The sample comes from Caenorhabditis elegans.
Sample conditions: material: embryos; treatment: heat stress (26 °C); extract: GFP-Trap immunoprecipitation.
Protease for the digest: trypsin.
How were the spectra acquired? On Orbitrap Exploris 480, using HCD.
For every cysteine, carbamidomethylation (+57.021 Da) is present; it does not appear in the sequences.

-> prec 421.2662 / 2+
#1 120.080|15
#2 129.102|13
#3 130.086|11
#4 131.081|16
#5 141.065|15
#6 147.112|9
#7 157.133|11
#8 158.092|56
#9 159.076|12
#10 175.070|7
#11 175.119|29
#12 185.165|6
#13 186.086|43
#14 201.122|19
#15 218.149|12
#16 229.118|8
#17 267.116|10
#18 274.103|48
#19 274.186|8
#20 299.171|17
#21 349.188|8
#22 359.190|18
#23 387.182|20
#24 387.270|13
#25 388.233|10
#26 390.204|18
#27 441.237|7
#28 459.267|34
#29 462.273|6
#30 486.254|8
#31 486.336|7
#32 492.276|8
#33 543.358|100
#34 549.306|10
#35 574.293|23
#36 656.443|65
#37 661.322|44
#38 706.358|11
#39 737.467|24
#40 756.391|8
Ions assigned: 175.119 y1; 274.186 y2; 387.270 y3; 486.336 y4; 543.358 y5; 656.443 y6; 186.086 b2; 299.171 b3; 158.092 a2
Ranked matches:
  NALGVIVR: confident, 99%
Elemental formula: C37H68N12O10 | Theoretical neutral mass: 840.5181 Da | Precursor error: -0.3 ppm | Bonds covered: 6 of 7 | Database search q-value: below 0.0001 | Protein: Exocyst complex component 2 (sec-5, Q22706) | Location: 273-280 | Protein's organism: Caenorhabditis elegans | Observed mass: 840.518 Da | Stretches of unproven order: N1-A2